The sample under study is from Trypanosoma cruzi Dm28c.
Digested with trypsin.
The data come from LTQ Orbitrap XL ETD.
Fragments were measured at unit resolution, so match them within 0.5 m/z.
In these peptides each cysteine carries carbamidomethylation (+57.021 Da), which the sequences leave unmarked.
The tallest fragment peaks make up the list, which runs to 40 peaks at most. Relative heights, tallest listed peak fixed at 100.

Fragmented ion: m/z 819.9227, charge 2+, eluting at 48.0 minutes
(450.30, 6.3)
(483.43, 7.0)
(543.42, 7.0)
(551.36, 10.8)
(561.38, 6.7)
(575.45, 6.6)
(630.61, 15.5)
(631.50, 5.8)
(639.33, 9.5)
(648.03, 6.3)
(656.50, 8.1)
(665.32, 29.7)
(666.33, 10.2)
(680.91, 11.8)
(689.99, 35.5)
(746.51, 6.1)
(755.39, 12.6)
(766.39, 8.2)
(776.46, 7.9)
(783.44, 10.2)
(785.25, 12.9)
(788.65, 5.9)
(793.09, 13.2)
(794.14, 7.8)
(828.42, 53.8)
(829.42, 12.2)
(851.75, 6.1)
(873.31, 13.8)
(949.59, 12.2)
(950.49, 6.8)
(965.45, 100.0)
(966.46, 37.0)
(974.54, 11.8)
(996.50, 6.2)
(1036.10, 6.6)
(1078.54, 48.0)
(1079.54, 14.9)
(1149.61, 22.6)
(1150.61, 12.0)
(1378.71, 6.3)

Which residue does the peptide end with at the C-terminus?
Arginine, written R.

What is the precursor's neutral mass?
The value is 1637.831 Da, the product of (m/z − 1.00728) and 2.

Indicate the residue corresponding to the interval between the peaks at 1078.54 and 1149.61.
Gap of 71.07 observed, consistent with residue mass 71.04 for alanine (A).

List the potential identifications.
FLTQALHYNTGFAR
Reliability: confident, 99%

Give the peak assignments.
y4 450.30; y5 551.36; y6 665.32; y7 828.42; y8 965.45; y8++ 483.43; y9 1078.54; y10 1149.61; y10++ 575.45; y11++ 639.33; y12 1378.71; y12++ 689.99; y13++ 746.51; b5 561.38; b8 974.54; y12-H2O++ 680.91; b5-H2O 543.42; b6-H2O 656.50; a7 783.44; y6 iso1 666.33; y7 iso1 829.42; y8 iso1 966.46; y9 iso1 1079.54; y10 iso1 1150.61

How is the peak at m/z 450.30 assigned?
m/z 450.30 represents y4, namely the last 4 residues (GFAR), charge 1+.